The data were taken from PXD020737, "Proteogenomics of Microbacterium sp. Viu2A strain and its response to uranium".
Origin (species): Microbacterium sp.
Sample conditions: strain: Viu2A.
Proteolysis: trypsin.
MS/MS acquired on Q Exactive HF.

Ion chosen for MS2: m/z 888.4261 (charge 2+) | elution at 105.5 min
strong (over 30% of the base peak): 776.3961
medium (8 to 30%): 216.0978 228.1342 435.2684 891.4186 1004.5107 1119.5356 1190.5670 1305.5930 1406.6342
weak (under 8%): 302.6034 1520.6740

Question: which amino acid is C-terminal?
Arginine, R.

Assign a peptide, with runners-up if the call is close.
AALNTDADLDPEDLFR (very high)

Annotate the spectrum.
216.0978: internal NT; 228.1342: internal LN; 435.2684: y3; 776.3961: y6; 891.4186: y7; 1004.5107: y8; 1119.5356: y9; 1190.5670: y10; 1305.5930: y11; 1406.6342: y12; 1520.6740: y13

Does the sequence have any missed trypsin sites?
Zero missed sites.

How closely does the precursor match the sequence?
Taking 888.4260 as the calculated m/z, the error equals +0.2 ppm.